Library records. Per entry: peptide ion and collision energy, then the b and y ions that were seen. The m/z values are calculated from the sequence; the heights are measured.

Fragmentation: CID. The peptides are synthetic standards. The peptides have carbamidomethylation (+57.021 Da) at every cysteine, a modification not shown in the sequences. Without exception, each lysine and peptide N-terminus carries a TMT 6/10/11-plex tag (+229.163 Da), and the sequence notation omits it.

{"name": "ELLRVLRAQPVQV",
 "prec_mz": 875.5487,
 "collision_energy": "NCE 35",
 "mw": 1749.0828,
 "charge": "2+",
 "masses": [359.213, 442.266, 472.297, 505.311, 555.371, 570.325, 585.381, 590.890, 641.362, 654.919, 696.446, 703.446, 741.482, 752.980, 797.463, 817.009, 840.550, 910.547, 953.635, 1009.615, 1109.736],
 "heights": [6, 9, 6, 3, 6, 3, 6, 3, 9, 20, 37, 6, 9, 23, 14, 100, 3, 9, 3, 14, 3],
 "ann": ["b1", "y4", "b2", "y9++", "b7++", "y5", "b3", "b8++", "y6", "b9++", "y12++", "b10++", "b4", "b11++", "y7", "b12++", "b5", "y8", "b6", "y9", "b7"]}

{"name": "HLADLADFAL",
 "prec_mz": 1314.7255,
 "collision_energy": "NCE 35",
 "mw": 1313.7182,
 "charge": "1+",
 "masses": [367.229, 480.313, 551.350, 666.377, 779.461, 850.498, 948.504, 965.525, 1112.594, 1183.631],
 "heights": [3, 20, 23, 100, 38, 32, 5, 100, 35, 30],
 "ann": ["b1", "b2", "b3", "b4", "b5", "b6", "y9", "b7", "b8", "b9"]}

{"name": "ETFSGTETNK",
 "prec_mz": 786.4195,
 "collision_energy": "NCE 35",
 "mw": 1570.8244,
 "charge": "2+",
 "masses": [359.213, 376.276, 460.260, 490.319, 556.793, 591.366, 607.329, 694.361, 720.409, 751.382, 821.457, 852.430, 878.478, 965.510, 981.473, 1082.520, 1112.578, 1196.563, 1213.626],
 "heights": [61, 68, 43, 25, 7, 100, 57, 64, 43, 43, 25, 25, 71, 96, 79, 25, 57, 36, 96],
 "ann": ["b1", "y1", "b2", "y2", "y8++", "y3", "b3", "b4", "y4", "b5", "y5", "b6", "y6", "y7", "b7", "b8", "y8", "b9", "y9"]}

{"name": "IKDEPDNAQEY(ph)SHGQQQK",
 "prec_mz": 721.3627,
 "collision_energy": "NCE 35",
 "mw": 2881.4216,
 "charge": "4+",
 "masses": [316.700, 343.254, 350.760, 376.276, 408.273, 428.869, 472.794, 477.770, 504.334, 514.570, 521.286, 538.249, 576.263, 578.834, 614.605, 632.393, 635.856, 642.800, 646.956, 671.374, 689.326, 700.512, 707.322, 708.333, 728.313, 735.404, 751.019, 760.451, 771.351, 793.705, 799.925, 806.870, 815.539, 817.473, 836.392, 847.399, 863.891, 921.404, 944.582, 954.532, 964.956, 969.931, 1033.485, 1034.452, 1041.635, 1061.996, 1091.966, 1126.025, 1156.661, 1284.594, 1341.741],
 "heights": [1, 4, 4, 20, 100, 1, 36, 7, 17, 1, 5, 2, 2, 53, 7, 23, 13, 11, 9, 23, 52, 27, 26, 19, 1, 9, 20, 10, 3, 16, 31, 6, 15, 45, 13, 8, 27, 14, 5, 6, 10, 24, 6, 5, 4, 2, 1, 2, 3, 2, 2],
 "ann": ["y3++", "b1", "b2++", "y1", "b3++", "y8+++", "b4++", "y6++", "y2", "y10+++", "y7++", "y11+++", "y12+++", "b6++", "y13+++", "y3", "b7++", "y8++", "y14+++", "b8++", "b13+++", "b2", "y9++", "b14+++", "y16+++", "b9++", "b15+++", "y4", "y10++", "b16+++", "b10++", "y11++", "b3", "y5", "b17+++", "y17+++", "y12++", "y13++", "b4", "y6", "b12++", "y14++", "b13++", "y15++", "b5", "b14++", "y16++", "b15++", "b6", "y8", "b8"]}

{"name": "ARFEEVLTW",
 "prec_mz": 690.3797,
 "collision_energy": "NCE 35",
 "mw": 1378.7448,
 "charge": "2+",
 "masses": [205.097, 301.207, 306.145, 367.213, 419.229, 431.735, 457.308, 481.269, 537.811, 588.335, 604.377, 733.419, 862.462, 961.530, 1074.615, 1079.552, 1175.662],
 "heights": [4, 1, 18, 7, 1, 27, 2, 28, 66, 100, 1, 5, 10, 23, 44, 1, 14],
 "ann": ["y1", "b1", "y2", "b4++", "y3", "b5++", "b2", "b6++", "b7++", "b8++", "b3", "b4", "b5", "b6", "b7", "y8", "b8"]}

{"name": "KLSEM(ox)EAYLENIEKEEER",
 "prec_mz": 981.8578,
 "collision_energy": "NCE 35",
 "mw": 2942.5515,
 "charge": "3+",
 "masses": [460.256, 587.428, 638.341, 759.404, 876.454, 916.587, 919.505, 940.976, 948.513, 1320.706, 1385.227],
 "heights": [33, 33, 67, 33, 100, 100, 67, 67, 33, 67, 67],
 "ann": ["y5++", "b1", "y8++", "y10++", "y12++", "b4", "y5", "y13++", "b12++", "b16++", "b17++"]}

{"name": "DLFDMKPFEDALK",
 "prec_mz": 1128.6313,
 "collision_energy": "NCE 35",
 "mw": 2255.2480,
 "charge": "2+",
 "masses": [345.197, 376.276, 458.281, 489.360, 560.397, 605.350, 675.424, 703.426, 720.377, 726.902, 768.947, 791.423, 804.466, 826.460, 848.936, 851.417, 884.455, 899.994, 940.997, 951.535, 956.536, 1048.588, 1208.675, 1405.846, 1452.796, 1536.886, 1581.839, 1651.913, 1696.866, 1767.903, 1798.981, 1880.987, 1912.065],
 "heights": [6, 14, 7, 16, 64, 12, 14, 5, 70, 2, 69, 2, 5, 5, 29, 9, 9, 5, 8, 3, 97, 100, 55, 11, 4, 48, 9, 8, 46, 4, 3, 10, 4],
 "ann": ["b1", "y1", "b2", "y2", "y3", "b3", "y4", "y8++", "b4", "b8++", "y9++", "b9++", "y5", "y10++", "b10++", "b5", "b11++", "y11++", "b12++", "y6", "y12++", "y7", "b6", "y8", "b8", "y9", "b9", "y10", "b10", "b11", "y11", "b12", "y12"]}

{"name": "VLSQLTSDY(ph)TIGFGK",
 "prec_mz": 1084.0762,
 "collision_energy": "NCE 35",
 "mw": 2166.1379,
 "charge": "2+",
 "masses": [329.239, 376.276, 433.297, 442.323, 529.355, 580.366, 637.387, 657.413, 699.331, 750.471, 770.497, 851.519, 863.419, 871.545, 919.961, 958.577, 1073.604, 1094.548, 1209.575, 1296.607, 1316.634, 1397.655, 1417.681, 1510.739, 1530.765, 1587.787, 1725.830, 1734.855, 1791.877, 1838.914],
 "heights": [16, 14, 40, 42, 21, 22, 100, 62, 2, 29, 80, 31, 1, 65, 3, 16, 49, 70, 28, 63, 15, 78, 14, 39, 31, 14, 36, 25, 8, 27],
 "ann": ["b1", "y1", "y2", "b2", "b3", "y3", "y4", "b4", "y10++", "y5", "b5", "y6", "y13++", "b6", "y14++", "b7", "b8", "y7", "y8", "y9", "b9", "y10", "b10", "y11", "b11", "b12", "y13", "b13", "b14", "y14"]}

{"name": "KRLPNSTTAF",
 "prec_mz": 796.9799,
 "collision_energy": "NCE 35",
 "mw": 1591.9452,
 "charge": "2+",
 "masses": [503.769, 526.251, 534.358, 577.874, 587.428, 628.398, 640.294, 678.922, 714.440, 737.346, 743.529, 850.430, 856.613, 1006.532, 1067.709, 1154.741, 1255.789],
 "heights": [1, 10, 22, 12, 12, 13, 2, 57, 100, 10, 16, 6, 12, 12, 3, 1, 1],
 "ann": ["y9++", "y5", "b5++", "b6++", "b1", "b7++", "y6", "b8++", "b9++", "y7", "b2", "y8", "b3", "y9", "b5", "b6", "b7"]}

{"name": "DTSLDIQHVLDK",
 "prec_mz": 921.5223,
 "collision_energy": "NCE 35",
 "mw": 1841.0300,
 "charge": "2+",
 "masses": [345.197, 376.276, 446.245, 484.790, 491.303, 533.277, 570.298, 598.845, 604.387, 619.833, 646.361, 655.388, 676.375, 703.455, 733.888, 749.427, 761.388, 840.514, 874.472, 968.573, 1002.531, 1081.657, 1139.589, 1196.684, 1238.658, 1309.768, 1351.742, 1396.800, 1466.769, 1497.847],
 "heights": [13, 79, 6, 1, 16, 9, 4, 1, 34, 8, 12, 1, 4, 27, 5, 22, 100, 36, 27, 12, 33, 55, 22, 13, 19, 5, 12, 5, 46, 9],
 "ann": ["b1", "y1", "b2", "y6++", "y2", "b3", "b8++", "y8++", "y3", "b9++", "b4", "y9++", "b10++", "y4", "b11++", "y11++", "b5", "y5", "b6", "y6", "b7", "y7", "b8", "y8", "b9", "y9", "b10", "y10", "b11", "y11"]}